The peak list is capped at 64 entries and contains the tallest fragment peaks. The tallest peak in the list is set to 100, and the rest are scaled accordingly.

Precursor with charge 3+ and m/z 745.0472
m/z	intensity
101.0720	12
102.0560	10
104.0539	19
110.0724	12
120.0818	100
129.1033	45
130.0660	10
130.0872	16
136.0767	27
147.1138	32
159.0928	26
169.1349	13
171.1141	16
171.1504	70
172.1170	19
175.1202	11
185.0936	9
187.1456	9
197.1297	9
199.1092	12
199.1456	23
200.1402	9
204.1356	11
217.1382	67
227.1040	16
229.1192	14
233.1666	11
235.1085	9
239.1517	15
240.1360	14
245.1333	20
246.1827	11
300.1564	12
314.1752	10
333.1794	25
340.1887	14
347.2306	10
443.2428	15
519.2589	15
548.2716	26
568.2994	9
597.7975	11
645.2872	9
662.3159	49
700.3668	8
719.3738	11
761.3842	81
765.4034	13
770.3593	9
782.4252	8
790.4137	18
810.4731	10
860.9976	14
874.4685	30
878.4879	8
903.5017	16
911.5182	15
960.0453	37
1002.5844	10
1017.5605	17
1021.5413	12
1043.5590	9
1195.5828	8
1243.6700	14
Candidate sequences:
1. QKWPELLDSDFIVNSQGEK: 0.99
Theoretical neutral mass: 2232.1063 Da
Bonds covered: 9 of 18
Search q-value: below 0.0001
Protein's organism: Candida albicans
Measured neutral mass: 2232.120 Da
Residues the ladder does not order: Q1-W3, P4-L6, L7-D10, S15-Q16, G17-E18
Fragment matches: {"a1": 101.0720, "E immonium": 102.0560, "F immonium": 120.0818, "y1-H2O": 129.1033, "y1-NH3": 130.0872, "y1": 147.1138, "W immonium": 159.0928, "internal PE-CO": 199.1092, "internal PE": 227.1040, "internal LD": 229.1192, "b2-H2O": 239.1517, "b2-NH3": 240.1360, "y3": 333.1794, "internal PEL": 340.1887, "b3": 443.2428, "y5": 548.2716, "internal PELLD": 568.2994, "b10-H2O²⁺": 597.7975, "y6-NH3": 645.2872, "y6": 662.3159, "y7": 761.3842, "b6-NH3": 765.4034, "b6": 782.4252, "y8": 874.4685, "b7-NH3": 878.4879, "y9": 1021.5413}

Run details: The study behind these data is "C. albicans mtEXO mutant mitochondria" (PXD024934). The sample was prepared from Candida albicans. Conditions of this sample: material: isolated mitochondria; extract: FASP trypsin digest. The proteins had been digested by trypsin. These are HCD spectra acquired on LTQ Orbitrap Elite.